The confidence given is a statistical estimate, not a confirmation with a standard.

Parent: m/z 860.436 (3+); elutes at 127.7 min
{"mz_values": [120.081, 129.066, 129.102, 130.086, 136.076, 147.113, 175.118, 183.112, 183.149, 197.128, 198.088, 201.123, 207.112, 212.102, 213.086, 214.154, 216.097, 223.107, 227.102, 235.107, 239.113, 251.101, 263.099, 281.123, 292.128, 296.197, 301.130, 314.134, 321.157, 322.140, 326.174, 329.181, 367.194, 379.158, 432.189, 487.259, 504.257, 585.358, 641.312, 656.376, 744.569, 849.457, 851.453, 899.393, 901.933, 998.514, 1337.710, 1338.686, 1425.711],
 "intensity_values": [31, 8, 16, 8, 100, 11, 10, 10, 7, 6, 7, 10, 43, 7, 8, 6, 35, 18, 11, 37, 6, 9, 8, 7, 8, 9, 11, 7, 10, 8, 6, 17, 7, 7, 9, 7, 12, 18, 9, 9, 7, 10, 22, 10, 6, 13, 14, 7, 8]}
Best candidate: AYSQIISYQTSPEIFPLHHYGK
ID confidence: 90%
Mods: none
Monoisotopic mass: 2578.2856 Da
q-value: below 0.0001
Protein's organism: Proteus mirabilis
Observed mass: 2578.286 Da
Order not fixed by the main ion series: A1-Y2, Q4-S11, P12-I14, P16-L17, Y20-G21
Matched peaks:
imm. Y: 136.076
a2: 207.112
b2: 235.107
int SQ: 216.097
imm. F: 120.081
y7: 851.453
int YS-CO: 223.107
int SQI: 329.181
y1-H2O: 129.102
y11: 1337.710
y8: 998.514
y4: 504.257
int HY: 301.130
int PE: 227.102
y1: 147.113
int IS-H2O: 183.112
int IS: 201.123
y5++: 321.157
int YS: 251.101
b4-H2O: 432.189
y5: 641.312
int YQ: 292.128
b3: 322.140
y1-NH3: 130.086
int YSQ: 379.158
int SPE: 314.134
int SQ-H2O: 198.088
y3: 367.194

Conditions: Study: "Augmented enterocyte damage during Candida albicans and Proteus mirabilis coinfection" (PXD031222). Species in the dataset: Candida albicans and Proteus mirabilis HI4320. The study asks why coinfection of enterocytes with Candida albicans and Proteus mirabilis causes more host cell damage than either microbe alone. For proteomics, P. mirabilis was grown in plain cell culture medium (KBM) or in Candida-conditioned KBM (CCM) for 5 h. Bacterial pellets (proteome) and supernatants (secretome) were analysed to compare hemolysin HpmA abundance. Experimental condition: strain: HI4320; medium: KBM cell culture medium; treatment: none (unconditioned medium); time: 5 h. Digestion was done with trypsin. Measured on Q Exactive HF.